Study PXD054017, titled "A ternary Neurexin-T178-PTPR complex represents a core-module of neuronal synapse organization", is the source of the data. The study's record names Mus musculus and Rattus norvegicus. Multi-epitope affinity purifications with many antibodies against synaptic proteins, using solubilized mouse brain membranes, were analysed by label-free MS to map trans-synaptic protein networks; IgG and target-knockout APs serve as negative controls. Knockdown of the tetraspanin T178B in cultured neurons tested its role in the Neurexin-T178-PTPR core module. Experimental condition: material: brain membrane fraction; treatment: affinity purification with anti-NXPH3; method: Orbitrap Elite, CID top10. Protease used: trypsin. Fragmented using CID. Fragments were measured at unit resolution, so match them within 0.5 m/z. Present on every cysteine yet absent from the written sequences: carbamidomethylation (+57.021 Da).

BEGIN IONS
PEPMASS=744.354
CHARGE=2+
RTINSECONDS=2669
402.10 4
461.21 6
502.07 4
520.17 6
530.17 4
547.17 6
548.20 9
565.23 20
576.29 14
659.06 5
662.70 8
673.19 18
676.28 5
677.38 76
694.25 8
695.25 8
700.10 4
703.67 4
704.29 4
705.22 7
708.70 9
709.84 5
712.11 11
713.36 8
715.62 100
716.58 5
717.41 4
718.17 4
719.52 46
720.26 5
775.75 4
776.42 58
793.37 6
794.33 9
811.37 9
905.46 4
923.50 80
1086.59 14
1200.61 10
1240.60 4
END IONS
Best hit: ASENYFVTDNVTK
P(correct): 0.99
Alternative assignments: none
Mods: none
Chemical formula: C65H98N16O24
Bond coverage: 9 of 12
Identified fragments:
m/z 923.50: y8
m/z 677.38: y6
m/z 776.42: y7
m/z 565.23: b5
m/z 576.29: y5
m/z 1086.59: y9
m/z 1200.61: y10
m/z 548.20: b5-NH3
m/z 794.33: b7-NH3
m/z 811.37: b7
m/z 708.70: y12^2
m/z 694.25: b6-H2O
m/z 547.17: b5-H2O
m/z 461.21: y4
m/z 793.37: b7-H2O
m/z 905.46: y8-H2O
m/z 402.10: b4
m/z 1240.60: b11